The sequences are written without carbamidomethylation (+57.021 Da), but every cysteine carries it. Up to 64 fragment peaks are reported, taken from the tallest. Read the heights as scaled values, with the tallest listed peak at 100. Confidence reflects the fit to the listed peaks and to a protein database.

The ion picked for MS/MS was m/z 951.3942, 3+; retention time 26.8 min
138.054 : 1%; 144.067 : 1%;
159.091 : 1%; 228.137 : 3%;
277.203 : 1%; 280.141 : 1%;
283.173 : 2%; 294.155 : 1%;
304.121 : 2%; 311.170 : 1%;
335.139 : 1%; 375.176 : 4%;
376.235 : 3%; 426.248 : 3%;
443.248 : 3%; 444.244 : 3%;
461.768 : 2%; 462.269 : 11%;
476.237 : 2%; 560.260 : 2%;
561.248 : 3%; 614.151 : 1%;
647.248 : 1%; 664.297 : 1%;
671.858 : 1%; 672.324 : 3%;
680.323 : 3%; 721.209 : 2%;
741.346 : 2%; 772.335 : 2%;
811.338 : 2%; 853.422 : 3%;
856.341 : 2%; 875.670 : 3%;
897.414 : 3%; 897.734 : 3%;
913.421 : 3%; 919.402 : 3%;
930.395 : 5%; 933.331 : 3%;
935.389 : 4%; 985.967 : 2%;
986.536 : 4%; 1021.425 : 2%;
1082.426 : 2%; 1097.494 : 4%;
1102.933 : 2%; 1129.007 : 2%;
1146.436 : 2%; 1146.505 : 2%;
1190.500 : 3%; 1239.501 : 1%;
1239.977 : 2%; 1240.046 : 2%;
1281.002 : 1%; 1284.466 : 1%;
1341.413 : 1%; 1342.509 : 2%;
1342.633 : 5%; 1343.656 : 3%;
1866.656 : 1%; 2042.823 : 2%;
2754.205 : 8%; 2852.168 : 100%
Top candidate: LNM(ox)WSYGDVES(ph)DEEDTPRRPM(ox)GR
How sure: probable, 95%
Modifications: oxidation on M3, phosphorylation on S11 and oxidation on M21
Formula: C114H175N34O46PS2
Calculated mass: 2851.1579 Da
Mass error: +1.0 ppm
Explained intensity: 60%
Backbone bonds with an ion: 10 of 22
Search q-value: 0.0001
Residues whose order the peaks leave open: L1-N2, G7-D8, V9-D12, E13-D15, P17-R19, P20-R23
Fragment matches:
476.237 y4
443.248 y7++
986.536 y8
680.323 y11++
935.389 y15++
1021.425 y17++
1102.933 y18++
1239.501 y20++
228.137 b2
375.176 b3
561.248 b4
811.338 b6
1866.656 b15
1342.633 y11-NH3
772.335 y13-H3PO4++
1097.494 y19-H3PO4++
1190.500 y20-H3PO4++
311.170 b3-CH4SO
919.402 b8-CH4SO
2852.168 precursor
159.091 imm W

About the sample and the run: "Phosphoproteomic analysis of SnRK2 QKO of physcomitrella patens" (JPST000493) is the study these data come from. Recorded for this sample: organism: Physcomitrella patens. The digest was prepared with trypsin. Data acquired on TripleTOF 5600.